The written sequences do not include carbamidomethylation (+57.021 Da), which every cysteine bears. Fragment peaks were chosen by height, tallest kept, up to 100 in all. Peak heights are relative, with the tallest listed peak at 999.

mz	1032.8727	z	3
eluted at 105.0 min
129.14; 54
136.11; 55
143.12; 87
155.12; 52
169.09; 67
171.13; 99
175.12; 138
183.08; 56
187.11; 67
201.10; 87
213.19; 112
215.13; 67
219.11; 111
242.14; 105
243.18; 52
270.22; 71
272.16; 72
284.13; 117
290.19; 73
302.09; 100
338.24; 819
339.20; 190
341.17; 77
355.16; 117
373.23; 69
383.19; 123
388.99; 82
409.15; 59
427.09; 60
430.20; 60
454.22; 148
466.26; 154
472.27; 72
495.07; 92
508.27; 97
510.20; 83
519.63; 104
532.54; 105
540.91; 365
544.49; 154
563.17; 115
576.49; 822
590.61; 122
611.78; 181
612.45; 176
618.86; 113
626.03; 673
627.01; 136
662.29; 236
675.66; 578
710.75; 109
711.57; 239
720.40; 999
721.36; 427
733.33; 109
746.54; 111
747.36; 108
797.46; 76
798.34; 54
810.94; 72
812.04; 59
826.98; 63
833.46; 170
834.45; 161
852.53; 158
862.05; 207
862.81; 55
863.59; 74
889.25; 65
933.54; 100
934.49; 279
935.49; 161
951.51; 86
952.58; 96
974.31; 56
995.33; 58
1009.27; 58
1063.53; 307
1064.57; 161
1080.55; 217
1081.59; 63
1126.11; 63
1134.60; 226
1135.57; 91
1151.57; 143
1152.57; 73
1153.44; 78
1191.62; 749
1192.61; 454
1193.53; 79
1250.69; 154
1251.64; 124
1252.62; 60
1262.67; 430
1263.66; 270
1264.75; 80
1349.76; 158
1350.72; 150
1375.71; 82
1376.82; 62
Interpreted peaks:
- 175.12: y1
- 338.24: y2
- 510.20: y4
- 720.40: y6
- 833.46: y7
- 934.49: y8
- 1063.53: y9
- 1134.60: y10
- 1191.62: y11
- 1262.67: y12
- 1375.71: y13
- 952.58: y28+++
- 242.14: b2
- 355.16: b3
- 662.29: b6
- 733.33: b7
- 933.54: b9
- 1080.55: b10
- 540.91: b10++
- 1151.57: b11
- 576.49: b11++
- 1250.69: b12
- 626.03: b12++
- 1349.76: b13
- 675.66: b13++
- 746.54: b15++
- 810.94: b16++
- 852.53: b17-H2O++
- 136.11: Y immonium
- 721.36: y6 M+1
- 935.49: y8 M+1
- 1064.57: y9 M+1
- 1081.59: b10 M+1
- 1135.57: y10 M+1
- 1152.57: b11 M+1
- 1192.61: y11 M+1
- 1251.64: b12 M+1
- 1263.66: y12 M+1
- 1350.72: b13 M+1
- 1376.82: y13 M+1
Proposed peptides:
1. LQLAHVAEAM[Oxidation]AVVAAETIAGAETLPLGDYR (near certain)
Modified residues: oxidation on M10; Theoretical neutral mass: 3095.5961 Da; Mass error: +0.0 ppm; Share of listed intensity explained: 65%; Backbone bonds with an ion: 22 of 29; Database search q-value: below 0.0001; From protein: Dihydrolipoyl dehydrogenase (lpd, I7FX95); Protein positions: 314-343; Organism: Mycolicibacterium smegmatis

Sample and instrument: Sample organism: Mycolicibacterium smegmatis. Sample details: material: whole cells; medium: Middlebrook 7H9; time: mid-exponential phase (OD600 0.8); genotype: nagA deletion mutant. Enzymatic digestion was performed using trypsin. Instrument used: Orbitrap Fusion. Low-resolution MS/MS; allow 0.5 m/z on fragment masses.